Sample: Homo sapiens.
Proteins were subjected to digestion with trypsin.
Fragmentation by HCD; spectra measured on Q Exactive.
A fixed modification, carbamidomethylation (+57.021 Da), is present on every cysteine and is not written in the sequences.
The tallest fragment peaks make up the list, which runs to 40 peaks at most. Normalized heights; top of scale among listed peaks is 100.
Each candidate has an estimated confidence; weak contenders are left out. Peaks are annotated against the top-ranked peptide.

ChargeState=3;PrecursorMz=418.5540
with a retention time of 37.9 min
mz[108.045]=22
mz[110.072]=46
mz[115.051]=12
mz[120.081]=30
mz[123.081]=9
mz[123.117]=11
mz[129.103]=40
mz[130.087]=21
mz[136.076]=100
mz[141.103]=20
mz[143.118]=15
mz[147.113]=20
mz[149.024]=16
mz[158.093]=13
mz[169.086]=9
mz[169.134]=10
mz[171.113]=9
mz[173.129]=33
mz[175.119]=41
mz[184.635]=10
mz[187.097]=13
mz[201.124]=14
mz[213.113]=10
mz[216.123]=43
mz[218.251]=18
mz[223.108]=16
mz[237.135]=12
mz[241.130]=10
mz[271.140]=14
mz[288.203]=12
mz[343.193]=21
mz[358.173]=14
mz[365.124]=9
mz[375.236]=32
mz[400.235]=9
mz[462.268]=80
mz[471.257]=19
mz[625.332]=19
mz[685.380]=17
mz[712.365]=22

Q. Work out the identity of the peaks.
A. {"175.119": "y(1)", "288.203": "y(2)", "375.236": "y(3)", "462.268": "y(4)", "625.332": "y(5)", "712.365": "y(6)", "358.173": "b(2)", "471.257": "b(3)", "158.093": "y(1)-NH3", "136.076": "Y immonium"}

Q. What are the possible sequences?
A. DK[+114.0429]IASYSSLR
How sure: confident